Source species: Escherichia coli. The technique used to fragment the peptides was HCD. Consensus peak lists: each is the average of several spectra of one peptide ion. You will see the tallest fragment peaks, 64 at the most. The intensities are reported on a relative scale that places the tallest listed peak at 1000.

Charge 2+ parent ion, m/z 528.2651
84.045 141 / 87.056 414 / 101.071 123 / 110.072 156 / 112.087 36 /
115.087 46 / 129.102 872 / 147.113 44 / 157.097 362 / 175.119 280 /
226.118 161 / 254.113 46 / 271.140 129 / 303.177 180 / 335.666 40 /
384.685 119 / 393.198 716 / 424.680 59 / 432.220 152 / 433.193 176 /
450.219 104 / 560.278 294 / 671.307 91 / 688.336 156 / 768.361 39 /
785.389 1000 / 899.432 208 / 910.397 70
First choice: GVNPQQEQR (confidence 99%)
Bonds covered: 7 of 8; Taxon: Escherichia coli
Ion assignments: Imm-E-H2O = 84.045; Imm-N = 87.056; Imm-Q = 101.071; Imm-R-NH3 = 112.087; a2 = 129.102; b2 = 157.097; y1 = 175.119; internal-PQ = 226.118; b3-NH3 = 254.113; b3 = 271.140; y2 = 303.177; y5-H2O²⁺ = 335.666; y6-NH3²⁺ = 384.685; y6²⁺ = 393.198; y3 = 432.220; y7²⁺ = 450.219; y4 = 560.278; y5-NH3 = 671.307; y5 = 688.336; y6-NH3 = 768.361; y6 = 785.389; y7 = 899.432